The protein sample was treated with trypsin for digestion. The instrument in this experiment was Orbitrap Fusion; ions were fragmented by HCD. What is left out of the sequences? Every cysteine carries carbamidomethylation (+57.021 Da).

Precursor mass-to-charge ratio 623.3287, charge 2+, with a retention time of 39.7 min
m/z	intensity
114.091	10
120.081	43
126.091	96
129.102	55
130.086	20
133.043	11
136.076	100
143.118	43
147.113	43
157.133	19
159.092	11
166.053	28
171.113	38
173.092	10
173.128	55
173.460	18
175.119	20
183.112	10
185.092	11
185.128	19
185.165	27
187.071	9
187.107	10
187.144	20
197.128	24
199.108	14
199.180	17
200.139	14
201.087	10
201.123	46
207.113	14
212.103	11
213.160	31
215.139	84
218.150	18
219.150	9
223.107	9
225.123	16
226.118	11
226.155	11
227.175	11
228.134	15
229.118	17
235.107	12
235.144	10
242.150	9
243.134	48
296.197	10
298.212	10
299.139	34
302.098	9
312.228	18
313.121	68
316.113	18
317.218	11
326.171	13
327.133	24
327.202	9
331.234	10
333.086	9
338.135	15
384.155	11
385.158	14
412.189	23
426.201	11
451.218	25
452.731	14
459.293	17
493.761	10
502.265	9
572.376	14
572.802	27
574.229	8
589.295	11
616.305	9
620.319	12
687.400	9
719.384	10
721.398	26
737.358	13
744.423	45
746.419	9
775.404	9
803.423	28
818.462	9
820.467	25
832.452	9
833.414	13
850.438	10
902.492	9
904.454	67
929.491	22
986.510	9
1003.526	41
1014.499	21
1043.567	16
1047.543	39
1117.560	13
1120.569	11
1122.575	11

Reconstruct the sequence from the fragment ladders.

Taking the precursor at m/z 623.3287 with its charge of 2+, we get a neutral mass of 1244.643 Da.

The y ions, taken from the C-terminus, build up from water plus a proton (19.018):
y1 147.113: +128.095 = K
y2 218.150: +71.037 = A
y3 331.234: +113.084 = L/I
y? 459.293: +128.059 = a gap that could be Q, or A + G
y? 572.376: +113.083 = L/I
y? 687.400: +115.024 = D
y? 744.423: +57.023 = G
y? 904.454: +160.031 = C(+57.02)
y? 1003.526: +99.072 = V
Mass difference, last y ion to MH+: 242.12 = a gap that could be E + L/I, or K + N

That gives [gap 242.12]VCGDL[gap 128.059]LAK; these steps do not settle the rest. Read L as L or I.

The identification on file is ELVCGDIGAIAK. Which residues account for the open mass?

EL accounts for the 242.12 gap (calc. 242.127).
GA accounts for the 128.059 gap (calc. 128.059).
Total: 1244.643 Da calculated, 1244.643 Da from the precursor.

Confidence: 0.99
Peaks accounted for: 129.102 y1-H2O, 130.086 y1-NH3, 133.043 imm(C(cam)), 147.113 y1, 200.139 y2-H2O, 201.123 y2-NH3, 215.139 a2, 218.150 y2, 225.123 b2-H2O, 242.150 int. IGA, 243.134 b2, 331.234 y3, 333.086 int. CGD, 452.731 y9++, 459.293 y5, 502.265 y10++, 572.376 y6, 687.400 y7, 744.423 y8, 904.454 y9, 1003.526 y10